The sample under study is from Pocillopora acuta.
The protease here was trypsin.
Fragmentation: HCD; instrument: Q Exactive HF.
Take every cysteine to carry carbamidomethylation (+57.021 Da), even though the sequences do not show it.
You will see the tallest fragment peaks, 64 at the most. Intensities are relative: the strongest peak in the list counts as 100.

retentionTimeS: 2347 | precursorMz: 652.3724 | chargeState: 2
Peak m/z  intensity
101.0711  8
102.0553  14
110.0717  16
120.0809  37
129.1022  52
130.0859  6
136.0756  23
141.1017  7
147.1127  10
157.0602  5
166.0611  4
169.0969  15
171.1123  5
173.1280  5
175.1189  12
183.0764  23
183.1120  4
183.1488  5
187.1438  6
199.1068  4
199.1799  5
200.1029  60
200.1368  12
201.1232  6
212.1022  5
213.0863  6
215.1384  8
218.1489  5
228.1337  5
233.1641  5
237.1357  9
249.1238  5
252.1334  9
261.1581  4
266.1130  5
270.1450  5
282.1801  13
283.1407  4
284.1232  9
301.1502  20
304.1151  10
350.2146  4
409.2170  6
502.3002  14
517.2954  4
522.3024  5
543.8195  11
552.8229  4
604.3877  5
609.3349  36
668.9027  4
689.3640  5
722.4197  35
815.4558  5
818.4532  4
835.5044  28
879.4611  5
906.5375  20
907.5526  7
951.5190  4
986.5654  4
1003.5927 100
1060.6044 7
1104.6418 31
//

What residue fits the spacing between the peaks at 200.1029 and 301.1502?
Gap: 101.0473 | Match: threonine (T) | Residue mass: 101.0477

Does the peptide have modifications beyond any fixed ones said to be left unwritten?
No modifications to list.

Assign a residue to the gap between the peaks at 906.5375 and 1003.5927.
The gap is 97.0552, which matches proline (P), residue mass 97.0528.

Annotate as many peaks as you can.
* 101.0711 = immonium Q
* 120.0809 = immonium F
* 141.1017 = PA-CO internal
* 169.0969 = PA internal
* 171.1123 = TP-CO internal
* 173.1280 = IS-CO internal
* 175.1189 = y1
* 183.0764 = b2-NH3
* 183.1120 = IS-H2O internal
* 199.1068 = TP internal
* 200.1029 = b2
* 201.1232 = IS internal
* 252.1334 = TPA-H2O internal
* 270.1450 = TPA internal
* 282.1801 = PAL internal
* 283.1407 = b3-H2O
* 284.1232 = b3-NH3
* 301.1502 = b3
* 409.2170 = y3
* 502.3002 = y9++
* 522.3024 = y4
* 543.8195 = y10-H2O++
* 552.8229 = y10++
* 609.3349 = y5
* 722.4197 = y6
* 835.5044 = y7
* 906.5375 = y8
* 986.5654 = y9-NH3
* 1003.5927 = y9
* 1104.6418 = y10

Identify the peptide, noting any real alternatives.
AQTPALISLSFR (0.99)

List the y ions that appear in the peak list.
y1, y3, y4, y5, y6, y7, y8, y9 and y10.

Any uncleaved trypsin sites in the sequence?
The peptide contains none.